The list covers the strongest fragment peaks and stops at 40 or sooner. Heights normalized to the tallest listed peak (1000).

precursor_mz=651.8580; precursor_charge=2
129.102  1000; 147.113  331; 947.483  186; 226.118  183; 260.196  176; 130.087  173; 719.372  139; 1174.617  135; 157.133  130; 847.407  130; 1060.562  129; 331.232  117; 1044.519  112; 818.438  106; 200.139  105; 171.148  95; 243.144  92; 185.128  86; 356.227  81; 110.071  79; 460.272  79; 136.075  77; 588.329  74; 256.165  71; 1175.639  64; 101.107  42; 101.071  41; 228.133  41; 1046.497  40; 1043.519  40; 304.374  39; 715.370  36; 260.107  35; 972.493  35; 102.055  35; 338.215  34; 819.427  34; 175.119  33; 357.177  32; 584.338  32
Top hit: KNIEVMQEAIK
ID confidence: very high
PTMs: none
Formula: C56H99N15O18S
Error: +0.1 ppm
Matched intensity: 83%
Bond coverage: 10 of 10
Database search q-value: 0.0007
From protein: Nop domain-containing protein (PCOR1329_LOCUS18199, A0ABN9R758)
Position in protein: 132-142
Observed mass: 1301.701 Da
Marked peaks: imm Q = 101.071, a1 = 101.107, imm E = 102.055, y1-H2O = 129.102, y1-NH3 = 130.087, y1 = 147.113, AI-CO internal = 157.133, AI internal = 185.128, NI-CO internal = 200.139, b2-NH3 = 226.118, NI internal = 228.133, b2 = 243.144, MQ internal = 260.107, y2 = 260.196, y3 = 331.232, b3-H2O = 338.215, b3 = 356.227, NIE internal = 357.177, y4 = 460.272, b5 = 584.338, y5 = 588.329, b6 = 715.370, y6 = 719.372, y7 = 818.438, y8 = 947.483, b8 = 972.493, b9 = 1043.519, y9 = 1060.562, y10 = 1174.617

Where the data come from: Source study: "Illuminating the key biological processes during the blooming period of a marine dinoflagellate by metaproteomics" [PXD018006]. The sample analysed here came from Prorocentrum donghaiense. Conditions of this sample: material: cells (field phytoplankton); setting: coastal sea, dinoflagellate bloom area; extract: tryptic peptides, high-pH reversed-phase fraction. Protease for the digest: trypsin. Instrument and fragmentation method: Q Exactive HF, HCD.